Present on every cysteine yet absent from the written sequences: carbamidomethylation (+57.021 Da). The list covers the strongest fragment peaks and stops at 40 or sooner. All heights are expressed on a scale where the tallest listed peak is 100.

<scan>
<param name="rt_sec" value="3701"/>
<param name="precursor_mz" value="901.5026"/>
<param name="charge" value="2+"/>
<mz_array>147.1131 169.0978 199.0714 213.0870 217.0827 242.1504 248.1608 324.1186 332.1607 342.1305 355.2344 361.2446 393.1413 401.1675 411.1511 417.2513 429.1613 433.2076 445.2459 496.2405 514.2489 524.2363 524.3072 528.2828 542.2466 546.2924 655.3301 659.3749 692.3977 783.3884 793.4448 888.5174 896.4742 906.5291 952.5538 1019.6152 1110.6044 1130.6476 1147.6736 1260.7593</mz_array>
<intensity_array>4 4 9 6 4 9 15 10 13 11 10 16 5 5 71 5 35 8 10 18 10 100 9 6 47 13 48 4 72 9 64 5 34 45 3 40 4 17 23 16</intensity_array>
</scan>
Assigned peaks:
y(1)+	147.1131
y(2)+	248.1608
y(3)+	361.2446
y(4)+	524.3072
y(6)+	692.3977
y(7)+	793.4448
y(8)+	906.5291
y(9)+	1019.6152
y(10)+	1147.6736
y(11)+	1260.7593
b(2)+	213.0870
b(3)+	342.1305
b(4)+	429.1613
b(5)+	542.2466
b(6)+	655.3301
b(7)+	783.3884
b(8)+	896.4742
b(10)+	1110.6044
y(8)-H2O+	888.5174
y(10)-NH3+	1130.6476
b(3)-H2O+	324.1186
b(4)-H2O+	411.1511
b(5)-H2O+	524.2363
a(4)+	401.1675
a(5)+	514.2489
internal PA	169.0978
internal ES-H2O	199.0714
internal ES	217.0827
internal LQ	242.1504
internal PAY	332.1607
internal LLQ	355.2344
internal TPAY	433.2076
internal PAYI	445.2459
internal PAYIT	546.2924
Sequences that fit:
#1 (-17.03)-QTESLLQLLTPAYITK [firm]
Mods: cyclisation to pyroglutamate on the N-terminus
Calculated mass: 1800.9873 Da
Protein: Sentrin-specific protease 8 (SENP8, Q96LD8)
Protein positions: 182-197
Organism: Homo sapiens
Residues the ladder does not order: Q1-T2, P11-A12

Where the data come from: Organism(s): Homo sapiens. Method used for fragmentation: HCD.